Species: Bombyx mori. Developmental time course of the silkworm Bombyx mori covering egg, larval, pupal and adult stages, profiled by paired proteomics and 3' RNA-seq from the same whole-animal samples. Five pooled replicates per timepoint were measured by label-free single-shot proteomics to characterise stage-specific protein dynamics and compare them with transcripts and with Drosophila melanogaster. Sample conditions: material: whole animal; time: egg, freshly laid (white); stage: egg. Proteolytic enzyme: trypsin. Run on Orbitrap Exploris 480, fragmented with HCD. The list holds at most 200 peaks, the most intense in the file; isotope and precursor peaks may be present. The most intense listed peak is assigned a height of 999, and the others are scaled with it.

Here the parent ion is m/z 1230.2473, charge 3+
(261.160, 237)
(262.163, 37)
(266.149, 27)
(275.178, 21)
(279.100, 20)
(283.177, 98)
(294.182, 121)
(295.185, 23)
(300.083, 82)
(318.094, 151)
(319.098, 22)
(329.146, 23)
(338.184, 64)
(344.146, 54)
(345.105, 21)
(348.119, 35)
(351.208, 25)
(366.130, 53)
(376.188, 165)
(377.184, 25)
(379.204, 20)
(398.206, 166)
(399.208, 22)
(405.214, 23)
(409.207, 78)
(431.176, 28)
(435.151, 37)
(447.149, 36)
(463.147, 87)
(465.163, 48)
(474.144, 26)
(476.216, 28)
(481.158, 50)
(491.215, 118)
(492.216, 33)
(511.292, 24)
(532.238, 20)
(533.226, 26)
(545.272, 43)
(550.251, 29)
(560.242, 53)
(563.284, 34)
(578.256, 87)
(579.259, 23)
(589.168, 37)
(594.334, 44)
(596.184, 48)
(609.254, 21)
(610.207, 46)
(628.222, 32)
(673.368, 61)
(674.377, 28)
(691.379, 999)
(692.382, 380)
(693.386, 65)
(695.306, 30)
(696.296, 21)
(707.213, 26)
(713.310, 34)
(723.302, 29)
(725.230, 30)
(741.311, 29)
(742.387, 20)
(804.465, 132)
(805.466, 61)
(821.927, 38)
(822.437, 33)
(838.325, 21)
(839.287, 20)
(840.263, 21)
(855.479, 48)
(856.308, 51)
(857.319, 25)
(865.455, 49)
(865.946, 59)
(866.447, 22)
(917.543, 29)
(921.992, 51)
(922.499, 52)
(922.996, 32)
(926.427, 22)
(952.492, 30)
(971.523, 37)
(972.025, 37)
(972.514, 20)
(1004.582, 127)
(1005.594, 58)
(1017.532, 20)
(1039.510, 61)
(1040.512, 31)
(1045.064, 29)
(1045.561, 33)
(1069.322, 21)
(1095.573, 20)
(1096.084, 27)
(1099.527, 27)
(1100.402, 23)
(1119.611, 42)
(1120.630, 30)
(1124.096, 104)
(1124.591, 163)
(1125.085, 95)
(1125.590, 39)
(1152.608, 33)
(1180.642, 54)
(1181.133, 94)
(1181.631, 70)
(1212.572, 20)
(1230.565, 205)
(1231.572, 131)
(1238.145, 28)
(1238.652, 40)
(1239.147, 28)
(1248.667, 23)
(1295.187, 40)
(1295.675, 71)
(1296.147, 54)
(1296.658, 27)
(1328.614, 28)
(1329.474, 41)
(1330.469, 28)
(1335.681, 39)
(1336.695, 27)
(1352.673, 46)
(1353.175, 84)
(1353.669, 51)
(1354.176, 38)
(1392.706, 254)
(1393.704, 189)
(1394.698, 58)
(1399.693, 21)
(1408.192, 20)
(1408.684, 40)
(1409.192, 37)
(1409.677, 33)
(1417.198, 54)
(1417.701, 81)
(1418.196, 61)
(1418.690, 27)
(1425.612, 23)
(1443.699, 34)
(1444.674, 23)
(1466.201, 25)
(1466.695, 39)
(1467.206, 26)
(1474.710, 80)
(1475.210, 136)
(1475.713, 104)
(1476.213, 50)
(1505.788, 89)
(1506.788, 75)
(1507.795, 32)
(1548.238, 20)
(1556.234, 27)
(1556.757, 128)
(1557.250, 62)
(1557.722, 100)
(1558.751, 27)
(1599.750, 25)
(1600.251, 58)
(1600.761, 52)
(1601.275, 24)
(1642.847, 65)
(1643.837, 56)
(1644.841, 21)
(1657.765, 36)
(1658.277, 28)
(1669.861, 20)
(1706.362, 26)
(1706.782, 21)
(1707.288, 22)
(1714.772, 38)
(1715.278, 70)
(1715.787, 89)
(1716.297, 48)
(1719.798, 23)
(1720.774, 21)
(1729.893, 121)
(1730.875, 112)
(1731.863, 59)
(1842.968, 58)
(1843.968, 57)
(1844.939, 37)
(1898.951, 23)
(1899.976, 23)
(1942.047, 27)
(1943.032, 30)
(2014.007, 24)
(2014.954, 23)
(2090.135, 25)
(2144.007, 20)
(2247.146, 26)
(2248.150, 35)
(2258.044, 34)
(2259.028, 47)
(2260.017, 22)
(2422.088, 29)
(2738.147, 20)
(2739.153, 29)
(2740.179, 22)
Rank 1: FIDDSYDEDNDIGTFVISHIGSEDSLLPK(+57.02)DFK, 90%
Modified residues: carbamidomethylation on K29; Theoretical neutral mass: 3687.7104 Da; Precursor error: +2.6 ppm; Bond coverage: 29 of 31; Measured neutral mass: 3687.720 Da; Stretches of unproven order: F1-I2, F31-K32
What each peak is: y2 (294.182), y3 (409.207), y4 (594.334), y5 (691.379), y6 (804.465), y7 (917.543), y8 (1004.582), y9 (1119.611), y10 (1248.667), y11 (1335.681), y12 (1392.706), y13 (1505.788), y14 (1642.847), y14 2+ (821.927), y15 (1729.893), y15 2+ (865.455), y16 (1842.968), y16 2+ (921.992), y17 (1942.047), y17 2+ (971.523), y18 2+ (1045.064), y19 2+ (1095.573), y20 (2247.146), y20 2+ (1124.096), y21 2+ (1180.642), y22 2+ (1238.145), y23 2+ (1295.187), y24 2+ (1352.673), y25 2+ (1417.198), y26 2+ (1474.710), y27 2+ (1556.234), y28 2+ (1599.750), y30 2+ (1714.772), b2 (261.160), b3 (376.188), b4 (491.215), b5 (578.256), b6 (741.311), b9 (1100.402), b11 (1329.474), b28 2+ (1548.238), y5-H2O (673.368), y25-H2O 2+ (1408.192), y25-NH3 2+ (1408.684), y26-NH3 2+ (1466.201), b5-H2O (560.242), b6-H2O (723.302), b7-H2O (838.325), a5 (550.251), YD internal (279.100), PK(+57.02) internal (283.177), DDS-H2O internal (300.083), DDS internal (318.094), ISH internal (338.184), IDD internal (344.146), DND internal (345.105), DSY-H2O internal (348.119), DSY internal (366.130), PK(+57.02)D internal (398.206), GTFV internal (405.214), IDDS internal (431.176), DDSY internal (481.158), LPK(+57.02)D internal (511.292), PK(+57.02)DF internal (545.272), b2 M+1 (262.163), y2 M+1 (295.185), DDS internal M+1 (319.098), PK(+57.02)D internal M+1 (399.208), b4 M+1 (492.216), b5 M+1 (579.259), y5-H2O M+1 (674.377), y5 M+1 (692.382), y5 M+2 (693.386), y6 M+1 (805.466), y16 2+ M+1 (922.499), y16 2+ M+2 (922.996), y17 2+ M+1 (972.025), y8 M+1 (1005.594), y18 2+ M+1 (1045.561), y19 2+ M+1 (1096.084), y20 2+ M+1 (1124.591), y20 2+ M+2 (1125.085), y20 2+ M+3 (1125.590), y22 2+ M+1 (1238.652), y22 2+ M+2 (1239.147), b11 M+1 (1330.469), y11 M+1 (1336.695), y24 2+ M+1 (1353.175), y24 2+ M+2 (1353.669), y24 2+ M+3 (1354.176), y12 M+1 (1393.704), y12 M+2 (1394.698), y25-NH3 2+ M+1 (1409.192), y25 2+ M+1 (1417.701), y25 2+ M+2 (1418.196), y25 2+ M+3 (1418.690), y26-NH3 2+ M+1 (1466.695), y26-NH3 2+ M+2 (1467.206), y26 2+ M+1 (1475.210), y26 2+ M+2 (1475.713), y26 2+ M+3 (1476.213), y13 M+1 (1506.788), y13 M+2 (1507.795), y28 2+ M+1 (1600.251), y28 2+ M+2 (1600.761), y28 2+ M+3 (1601.275), y14 M+1 (1643.837), y14 M+2 (1644.841), y30 2+ M+1 (1715.278), y30 2+ M+2 (1715.787), y30 2+ M+3 (1716.297), y16 M+1 (1843.968), y20 M+1 (2248.150)